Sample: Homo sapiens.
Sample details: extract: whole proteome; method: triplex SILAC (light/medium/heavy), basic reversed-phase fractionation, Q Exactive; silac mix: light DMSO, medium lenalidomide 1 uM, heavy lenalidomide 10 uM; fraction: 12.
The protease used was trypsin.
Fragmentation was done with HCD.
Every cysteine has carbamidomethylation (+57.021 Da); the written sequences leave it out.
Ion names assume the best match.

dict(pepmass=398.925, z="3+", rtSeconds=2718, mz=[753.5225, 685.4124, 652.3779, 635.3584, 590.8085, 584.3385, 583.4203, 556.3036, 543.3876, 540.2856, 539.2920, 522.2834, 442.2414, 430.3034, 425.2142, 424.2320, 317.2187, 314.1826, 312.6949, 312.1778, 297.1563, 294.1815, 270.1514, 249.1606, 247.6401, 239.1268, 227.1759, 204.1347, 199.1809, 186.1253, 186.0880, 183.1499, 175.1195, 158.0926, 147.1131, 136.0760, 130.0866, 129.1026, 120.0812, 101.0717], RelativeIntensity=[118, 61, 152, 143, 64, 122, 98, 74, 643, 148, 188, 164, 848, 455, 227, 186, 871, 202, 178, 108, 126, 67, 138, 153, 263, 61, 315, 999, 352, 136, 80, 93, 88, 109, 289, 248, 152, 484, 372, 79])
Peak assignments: 101.07 is immonium Q; 129.10 is y1-18; 130.09 is y1-17; 147.11 is y1; 158.09 is a2; 186.09 is b2; 186.13 is y2-18; 199.18 is int LL-28; 204.13 is y2; 227.18 is int LL; 270.15 is b5^2; 297.16 is b3-17; 314.18 is b3; 317.22 is y3; 424.23 is b4-18; 425.21 is b4-17; 430.30 is y4; 442.24 is b4; 539.29 is b5; 543.39 is y5; 635.36 is b6-17; 652.38 is b6; 753.52 is y7
Proposed peptide: NAKQPLLIIGK
Match confidence: 99%
Lower-ranked matches: none close
Mods: none
Elemental formula: C55H99N15O14
Calculated monoisotopic mass: 1193.7496 Da
Bonds covered: 9 of 10
From protein: 2-hydroxyacyl-CoA lyase 1 (HACL1, Q9UJ83)
Measured neutral mass: 1193.753 Da